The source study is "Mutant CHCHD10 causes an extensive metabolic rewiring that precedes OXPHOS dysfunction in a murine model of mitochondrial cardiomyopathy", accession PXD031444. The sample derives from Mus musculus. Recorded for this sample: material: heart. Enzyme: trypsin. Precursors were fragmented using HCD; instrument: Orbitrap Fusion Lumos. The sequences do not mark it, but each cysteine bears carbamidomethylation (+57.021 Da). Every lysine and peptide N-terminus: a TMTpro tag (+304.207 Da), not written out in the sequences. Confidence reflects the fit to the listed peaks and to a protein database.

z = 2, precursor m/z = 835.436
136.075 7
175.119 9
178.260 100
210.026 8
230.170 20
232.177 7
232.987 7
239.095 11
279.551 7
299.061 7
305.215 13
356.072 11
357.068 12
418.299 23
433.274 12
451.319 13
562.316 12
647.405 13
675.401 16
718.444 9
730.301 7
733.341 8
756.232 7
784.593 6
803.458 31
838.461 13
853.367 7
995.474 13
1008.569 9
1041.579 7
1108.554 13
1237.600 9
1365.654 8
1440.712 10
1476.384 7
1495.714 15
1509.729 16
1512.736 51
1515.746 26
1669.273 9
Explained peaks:
175.119 y_1 +R
733.341 y_7
995.474 y_9 +YV
1108.554 y_10 +L
1237.600 y_11 +E
433.274 b_1 +Q
562.316 b_2 +E
675.401 b_3 +L
838.461 b_4 +Y
1008.569 b_6 +VA
647.405 a_3
136.075 imm Y
305.215 cleaved tag
Proposed sequence: QELYVAAQGACR
Confidence in the match: 0.99
PTMs: only the fixed ones | Formula: C65[13C]7H117N19[15N]2O22S | Calculated monoisotopic mass: 1668.8578 Da | Intensity explained: 25% | Cleavages seen: 7 of 11 | From protein: Agrin (Agrn, A2ASQ1) | Protein positions: 635-646 | Protein's organism: Mus musculus | Order taken from the database: A7-C11